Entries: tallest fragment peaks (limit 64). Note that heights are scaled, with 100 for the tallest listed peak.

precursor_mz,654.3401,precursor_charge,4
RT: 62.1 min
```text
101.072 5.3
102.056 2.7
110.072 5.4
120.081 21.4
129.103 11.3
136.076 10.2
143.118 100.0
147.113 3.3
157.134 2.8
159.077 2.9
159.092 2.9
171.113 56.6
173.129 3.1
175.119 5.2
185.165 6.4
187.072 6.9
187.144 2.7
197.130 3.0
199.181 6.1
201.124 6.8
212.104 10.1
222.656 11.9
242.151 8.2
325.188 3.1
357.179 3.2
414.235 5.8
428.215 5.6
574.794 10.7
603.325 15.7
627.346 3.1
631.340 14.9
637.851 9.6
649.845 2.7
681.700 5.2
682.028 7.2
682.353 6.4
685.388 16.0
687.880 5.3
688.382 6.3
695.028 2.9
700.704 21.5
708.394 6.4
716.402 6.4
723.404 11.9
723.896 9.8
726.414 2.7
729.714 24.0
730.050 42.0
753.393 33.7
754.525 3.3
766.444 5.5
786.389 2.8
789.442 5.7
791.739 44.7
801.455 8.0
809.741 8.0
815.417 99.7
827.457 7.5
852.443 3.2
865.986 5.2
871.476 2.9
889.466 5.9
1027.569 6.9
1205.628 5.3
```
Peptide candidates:
1. GLADASGPRDTQALLSATQAMDLRR: 99%
Modified residues: none; Chemical formula: C107H184N36O38S; Mass error: +0.8 ppm; Share of listed intensity explained: 69%; Cleavages seen: 13 of 24; Source protein: Solute carrier family 26 member 6 (SLC26A6, Q9BXS9); Taxon: Homo sapiens; Precursor neutral mass: 2613.331 Da; Order not shown by the fragments: G1-L2, P8-Q12, S16-T18, Q19-D22, L23-R24
Peak assignments: 143.118 (a2); 815.417 (y23(3+)); 171.113 (b2); 791.739 (y22(3+)); 730.050 (y20(3+) M+1); 753.393 (y21(3+)); 729.714 (y20(3+)); 700.704 (y19(3+)); 631.340 (y11(2+)); 723.404 (y13(2+)); 222.656 (y3(2+)); 574.794 (y10(2+)); 242.151 (b3); 187.072 (internal AD); 201.124 (internal LS); 688.382 (y12(2+) M+1); 889.466 (y7); 414.235 (internal TQAL); 428.215 (b5); 101.072 (immonium Q); 687.880 (y12(2+)); 175.119 (y1); 681.700 (y18(3+)); 357.179 (b4); 173.129 (internal LS-28); 159.077 (internal AS); 649.845 (p-18(4+))

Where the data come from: Organism of origin: Homo sapiens. Experimental condition: extract: K-GG peptide immunoprecipitation; treatment: none. Digestion protease: trypsin. Precursor fragmentation: HCD.